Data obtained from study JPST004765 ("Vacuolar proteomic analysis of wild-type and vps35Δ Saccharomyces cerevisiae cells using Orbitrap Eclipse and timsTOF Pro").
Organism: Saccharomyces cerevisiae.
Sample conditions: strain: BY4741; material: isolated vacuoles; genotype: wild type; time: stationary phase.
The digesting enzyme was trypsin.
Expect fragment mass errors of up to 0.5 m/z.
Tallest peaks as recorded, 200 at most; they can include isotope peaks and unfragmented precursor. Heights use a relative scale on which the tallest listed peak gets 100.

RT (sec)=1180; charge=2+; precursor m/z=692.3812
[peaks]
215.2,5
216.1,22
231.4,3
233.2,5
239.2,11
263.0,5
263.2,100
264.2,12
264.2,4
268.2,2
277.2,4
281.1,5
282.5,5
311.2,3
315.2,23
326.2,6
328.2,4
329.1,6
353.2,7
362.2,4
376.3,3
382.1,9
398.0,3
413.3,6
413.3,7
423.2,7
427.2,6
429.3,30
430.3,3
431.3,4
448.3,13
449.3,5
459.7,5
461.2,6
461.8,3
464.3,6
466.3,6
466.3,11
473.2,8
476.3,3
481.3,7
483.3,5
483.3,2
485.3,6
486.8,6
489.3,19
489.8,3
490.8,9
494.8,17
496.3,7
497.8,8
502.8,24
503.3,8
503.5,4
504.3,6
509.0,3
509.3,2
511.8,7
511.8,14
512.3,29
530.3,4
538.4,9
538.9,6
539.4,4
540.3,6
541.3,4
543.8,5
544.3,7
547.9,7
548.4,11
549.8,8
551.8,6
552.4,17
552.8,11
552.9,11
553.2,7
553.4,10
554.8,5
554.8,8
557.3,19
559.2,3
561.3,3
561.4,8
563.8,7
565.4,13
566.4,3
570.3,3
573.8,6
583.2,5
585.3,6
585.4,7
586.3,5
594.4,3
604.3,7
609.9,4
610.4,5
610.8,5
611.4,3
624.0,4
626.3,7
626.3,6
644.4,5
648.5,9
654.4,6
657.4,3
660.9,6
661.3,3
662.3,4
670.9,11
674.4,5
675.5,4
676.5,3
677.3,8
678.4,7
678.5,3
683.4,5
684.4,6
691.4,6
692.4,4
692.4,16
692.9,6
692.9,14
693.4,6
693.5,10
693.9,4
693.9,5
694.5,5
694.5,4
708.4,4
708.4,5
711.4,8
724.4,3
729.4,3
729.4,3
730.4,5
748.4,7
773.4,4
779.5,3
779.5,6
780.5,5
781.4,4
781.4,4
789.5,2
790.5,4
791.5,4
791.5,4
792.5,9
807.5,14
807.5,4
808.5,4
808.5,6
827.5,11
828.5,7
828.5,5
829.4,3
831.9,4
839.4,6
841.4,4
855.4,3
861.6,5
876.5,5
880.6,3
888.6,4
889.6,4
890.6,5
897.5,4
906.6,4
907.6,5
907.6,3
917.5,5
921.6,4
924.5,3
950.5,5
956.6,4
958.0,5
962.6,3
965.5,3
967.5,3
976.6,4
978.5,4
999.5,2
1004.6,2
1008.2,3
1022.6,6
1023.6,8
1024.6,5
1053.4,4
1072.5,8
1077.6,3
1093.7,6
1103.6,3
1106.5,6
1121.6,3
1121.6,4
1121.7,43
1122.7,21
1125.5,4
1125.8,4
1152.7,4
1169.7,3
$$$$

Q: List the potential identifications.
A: SQVNKPGPLTVPF
Reliability: 99%

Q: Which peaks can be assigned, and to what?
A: [(216.1, "b2"), (263.2, "y2"), (315.2, "b3"), (362.2, "y3"), (429.3, "b4"), (430.3, "b4 iso1"), (511.8, "b10 2+"), (540.3, "b5-NH3"), (557.3, "b5"), (654.4, "b6"), (711.4, "b7"), (730.4, "y7"), (790.5, "b8-H2O"), (791.5, "b8-NH3"), (827.5, "y8"), (828.5, "y8 iso1"), (921.6, "b9"), (1004.6, "b10-H2O"), (1022.6, "b10"), (1103.6, "b11-H2O"), (1121.7, "b11"), (1122.7, "b11 iso1")]

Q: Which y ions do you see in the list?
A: y2, y3, y7 and y8.

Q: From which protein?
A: Protein MEH1 (MEH1, Q02205), residues 172 to 184.

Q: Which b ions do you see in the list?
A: b2, b3, b4, b5, b6, b7, b9, b10 and b11.